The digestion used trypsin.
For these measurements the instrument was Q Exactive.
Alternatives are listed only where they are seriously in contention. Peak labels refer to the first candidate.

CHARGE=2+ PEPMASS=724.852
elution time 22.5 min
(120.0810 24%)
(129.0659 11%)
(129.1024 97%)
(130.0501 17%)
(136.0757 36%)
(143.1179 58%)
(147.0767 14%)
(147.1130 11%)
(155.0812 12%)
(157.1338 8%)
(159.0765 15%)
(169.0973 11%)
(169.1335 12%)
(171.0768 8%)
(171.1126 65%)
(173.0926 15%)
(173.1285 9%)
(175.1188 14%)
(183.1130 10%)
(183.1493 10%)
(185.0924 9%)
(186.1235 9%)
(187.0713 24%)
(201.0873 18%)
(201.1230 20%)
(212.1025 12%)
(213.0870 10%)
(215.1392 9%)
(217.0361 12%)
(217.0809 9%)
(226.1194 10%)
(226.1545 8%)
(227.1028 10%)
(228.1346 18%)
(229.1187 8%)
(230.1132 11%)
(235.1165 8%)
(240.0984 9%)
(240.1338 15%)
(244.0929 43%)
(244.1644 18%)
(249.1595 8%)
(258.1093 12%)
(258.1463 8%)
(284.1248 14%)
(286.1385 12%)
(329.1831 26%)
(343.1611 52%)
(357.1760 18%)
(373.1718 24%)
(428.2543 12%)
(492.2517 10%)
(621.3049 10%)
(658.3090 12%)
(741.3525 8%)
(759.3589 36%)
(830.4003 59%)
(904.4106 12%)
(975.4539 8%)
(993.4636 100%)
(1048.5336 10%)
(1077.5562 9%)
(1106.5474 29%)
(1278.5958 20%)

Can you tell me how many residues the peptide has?
Its length is 14 residues.

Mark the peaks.
129.0659 (internal AG), 136.0757 (Y immonium), 143.1179 (a(2)+), 155.0812 (internal PG), 159.0765 (internal GE-CO), 171.1126 (b(2)+), 173.0926 (internal AT), 187.0713 (internal GE), 201.0873 (y(2)-H2O+), 201.1230 (internal DI-CO), 227.1028 (internal EP), 228.1346 (b(3)+), 229.1187 (internal DI), 244.0929 (internal AGD), 258.1093 (y(3)-H2O+), 284.1248 (internal EPG), 286.1385 (internal GDI), 343.1611 (b(4)+), 357.1760 (internal AGDI), 373.1718 (y(4)+), 658.3090 (y(6)+), 741.3525 (y(7)-H2O+), 759.3589 (y(7)+), 830.4003 (y(8)+), 975.4539 (y(9)-H2O+), 993.4636 (y(9)+), 1106.5474 (y(10)+), 1278.5958 (y(12)+)

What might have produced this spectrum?
VAGDIYATREPGEA (confidence 99%)

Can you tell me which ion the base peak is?
The annotation at m/z 993.4636 is y(9)+, which stands for the last 9 residues (YATREPGEA), charge 1+.

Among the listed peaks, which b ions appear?
b2, b3 and b4.

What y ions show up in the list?
y4, y6, y7, y8, y9, y10 and y12.

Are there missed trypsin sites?
1 missed: after R9.